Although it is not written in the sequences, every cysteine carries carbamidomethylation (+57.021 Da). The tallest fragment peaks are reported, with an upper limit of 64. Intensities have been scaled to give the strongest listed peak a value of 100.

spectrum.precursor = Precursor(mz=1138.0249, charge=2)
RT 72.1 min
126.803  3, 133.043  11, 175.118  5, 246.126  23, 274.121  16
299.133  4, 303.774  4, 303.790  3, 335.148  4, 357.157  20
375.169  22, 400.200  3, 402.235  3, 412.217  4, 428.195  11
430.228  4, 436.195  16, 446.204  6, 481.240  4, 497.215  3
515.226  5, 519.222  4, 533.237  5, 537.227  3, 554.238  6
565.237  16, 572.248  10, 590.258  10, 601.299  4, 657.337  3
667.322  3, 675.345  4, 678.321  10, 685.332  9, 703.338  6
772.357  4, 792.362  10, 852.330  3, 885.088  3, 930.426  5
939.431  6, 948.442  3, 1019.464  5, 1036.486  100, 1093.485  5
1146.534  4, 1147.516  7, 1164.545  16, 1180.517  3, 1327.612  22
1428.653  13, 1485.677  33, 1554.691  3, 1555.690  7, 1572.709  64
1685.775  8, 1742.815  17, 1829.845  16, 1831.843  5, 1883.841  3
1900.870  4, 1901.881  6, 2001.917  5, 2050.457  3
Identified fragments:
y1: 175.118
y2: 335.148
y3: 436.195
y4: 565.237
y5: 678.321
y6: 792.362
y7: 939.431
y8: 1036.486
y9: 1164.545
y10: 1327.612
y11: 1428.653
y12: 1485.677
y13: 1572.709
y14: 1685.775
y15: 1742.815
y16: 1829.845
y17: 1900.870
y18: 2001.917
b2: 274.121
b3: 375.169
b4: 446.204
b5: 533.237
b6: 590.258
b7: 703.338
b10: 948.442
y8-NH3: 1019.464
y9-H2O: 1146.534
y9-NH3: 1147.516
y13-H2O: 1554.691
y13-NH3: 1555.690
y17-NH3: 1883.841
b3-H2O: 357.157
b4-H2O: 428.195
b5-H2O: 515.226
b6-H2O: 572.248
b7-H2O: 685.332
b8-H2O: 772.357
b10-H2O: 930.426
b11-H2O: 1093.485
a1: 133.043
a2: 246.126
a7: 675.345
internal PFNLE: 601.299
y17 iso1: 1901.881
Call: CLTASGISGTYQPFNLETCR
Chance of being right: 99%
Modified residues: only the fixed ones
Theoretical neutral mass: 2274.0409 Da
Precursor mass error: -2.5 ppm
Bonds covered: 18 of 19
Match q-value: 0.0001
From protein: Sorcin-like isoform X1 (LOC116305206, A0A6P8IVC6)
Residues: 49-68
Precursor neutral mass: 2274.035 Da
Stretches of unproven order: C1-L2

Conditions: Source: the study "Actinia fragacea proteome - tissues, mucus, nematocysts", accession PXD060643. Material from Actinia fragacea was analysed. Digestion of the proteins employed trypsin. The measurements were made on Q Exactive HF.